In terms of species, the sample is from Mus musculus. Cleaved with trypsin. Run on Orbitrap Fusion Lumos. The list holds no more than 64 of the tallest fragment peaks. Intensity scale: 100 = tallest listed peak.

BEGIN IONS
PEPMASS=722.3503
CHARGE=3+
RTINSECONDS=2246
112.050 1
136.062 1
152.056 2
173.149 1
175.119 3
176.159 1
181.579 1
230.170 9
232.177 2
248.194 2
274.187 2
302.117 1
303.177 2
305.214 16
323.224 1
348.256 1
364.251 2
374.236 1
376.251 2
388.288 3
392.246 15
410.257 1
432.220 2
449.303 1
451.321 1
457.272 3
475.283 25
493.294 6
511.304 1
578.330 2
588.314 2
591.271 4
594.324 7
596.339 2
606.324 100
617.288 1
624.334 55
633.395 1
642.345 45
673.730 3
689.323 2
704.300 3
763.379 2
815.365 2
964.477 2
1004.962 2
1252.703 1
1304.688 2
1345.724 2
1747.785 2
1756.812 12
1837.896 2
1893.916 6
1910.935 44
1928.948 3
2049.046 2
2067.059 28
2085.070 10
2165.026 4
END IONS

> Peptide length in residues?
14 amino acid residues.

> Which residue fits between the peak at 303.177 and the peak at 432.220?
The two peaks differ by 129.043; this matches glutamate (E), residue mass 129.043.

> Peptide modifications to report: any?
Yes. Mods: a TMTpro tag on the N-terminus, a TMTpro tag on K6 and phosphorylation on S8.

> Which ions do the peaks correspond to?
175.119,y(1)
303.177,y(3)
432.220,y(4)
689.323,y(6)
376.251,b(1)
763.379,b(4)
1252.703,b(6)
815.365,y(8)-98
624.334,y(9)-98^2
1304.688,y(10)-98
348.256,a(1)
2165.026,precursor
305.214,cleaved tag

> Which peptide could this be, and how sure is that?
[TMTpro]-AEEEGK[TMTpro]GS[Phospho]QEEAGR - secure, 99%